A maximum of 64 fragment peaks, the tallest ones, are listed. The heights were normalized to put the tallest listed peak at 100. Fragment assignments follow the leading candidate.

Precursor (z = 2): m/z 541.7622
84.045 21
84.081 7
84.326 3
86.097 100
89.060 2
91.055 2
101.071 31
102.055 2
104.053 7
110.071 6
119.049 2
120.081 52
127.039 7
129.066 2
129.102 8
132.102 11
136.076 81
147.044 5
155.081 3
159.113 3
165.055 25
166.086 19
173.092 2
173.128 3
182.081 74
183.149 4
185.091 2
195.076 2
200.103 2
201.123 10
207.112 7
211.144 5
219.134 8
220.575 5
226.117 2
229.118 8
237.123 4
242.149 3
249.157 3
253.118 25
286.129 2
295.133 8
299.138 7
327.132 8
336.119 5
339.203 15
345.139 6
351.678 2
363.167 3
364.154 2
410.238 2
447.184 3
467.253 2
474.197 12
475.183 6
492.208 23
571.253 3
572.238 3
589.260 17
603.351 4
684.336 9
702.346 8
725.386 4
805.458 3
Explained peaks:
y1 182.081
y2 253.118
b3 345.139
b4 492.208
b5 589.260
b6 702.346
y3-H2O 363.167
y3-NH3 364.154
b3-H2O 327.132
b4-H2O 474.197
b4-NH3 475.183
b5-H2O 571.253
b5-NH3 572.238
b6-H2O 684.336
a1 101.071
int PL-CO 183.149
int QA 200.103
int PL 211.144
int LQ 242.149
int PLQ 339.203
int PLQA 410.238
immonium Q-NH3 84.045
immonium L/I 86.097
immonium F 120.081
immonium Y 136.076
Hits:
1. QTDFPLQAY (firm)
Mods: none
Calculated mass: 1081.5080 Da
Precursor mass error: +1.7 ppm
Source protein: Dynein axonemal heavy chain 1 (DNAH1, Q9P2D7)
Precursor neutral mass: 1081.510 Da

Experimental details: Species of origin: Homo sapiens. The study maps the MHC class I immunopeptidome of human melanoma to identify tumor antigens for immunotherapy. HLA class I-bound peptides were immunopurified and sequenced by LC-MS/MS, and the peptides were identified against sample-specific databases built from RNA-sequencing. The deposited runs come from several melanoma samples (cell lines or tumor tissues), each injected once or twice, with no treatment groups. Sample details: extract: MHC class I immunoprecipitated peptides. No protease digestion was performed before the peptides were measured. Which instrument? orbitrap.